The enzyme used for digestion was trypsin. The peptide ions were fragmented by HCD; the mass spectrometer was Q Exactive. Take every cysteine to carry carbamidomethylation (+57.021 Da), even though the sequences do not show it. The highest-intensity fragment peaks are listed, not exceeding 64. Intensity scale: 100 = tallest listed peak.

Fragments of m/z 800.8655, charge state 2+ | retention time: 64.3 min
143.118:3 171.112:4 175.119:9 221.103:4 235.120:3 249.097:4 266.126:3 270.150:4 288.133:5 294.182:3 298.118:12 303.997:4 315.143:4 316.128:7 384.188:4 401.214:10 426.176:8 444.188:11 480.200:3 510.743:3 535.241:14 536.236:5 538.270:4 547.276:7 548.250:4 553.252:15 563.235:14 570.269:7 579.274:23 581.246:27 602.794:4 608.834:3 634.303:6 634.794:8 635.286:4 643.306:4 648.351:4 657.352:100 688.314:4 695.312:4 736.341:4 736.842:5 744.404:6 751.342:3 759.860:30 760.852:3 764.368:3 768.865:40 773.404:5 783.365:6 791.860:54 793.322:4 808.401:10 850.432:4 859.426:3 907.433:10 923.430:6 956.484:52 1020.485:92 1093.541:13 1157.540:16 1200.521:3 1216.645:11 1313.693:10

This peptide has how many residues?
The peptide is 12 residues long.

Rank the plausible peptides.
EWQHPDLFM(+15.99)PER
Conf.: 0.99
Other possibilities: nothing close

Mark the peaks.
175.119  y1+
401.214  y3+
548.250  y4+
695.312  y5+
808.401  y6+
923.430  y7+
1020.485  y8+
510.743  y8++
1157.540  y9+
579.274  y9++
643.306  y10++
736.341  y11++
316.128  b2+
444.188  b3+
581.246  b4+
793.322  b6+
1200.521  b9+
384.188  y3-NH3+
744.404  y6-CH4SO+
859.426  y7-CH4SO+
956.484  y8-CH4SO+
1093.541  y9-CH4SO+
547.276  y9-CH4SO++
570.269  y9-H2O++
634.303  y10-H2O++
634.794  y10-NH3++
298.118  b2-H2O+
426.176  b3-H2O+
563.235  b4-H2O+
288.133  a2+
553.252  a4+
768.865  precursor-CH4SO++
791.860  precursor-H2O++
235.120  internal HP
266.126  internal QH
315.143  internal WQ
736.842  y11++ iso1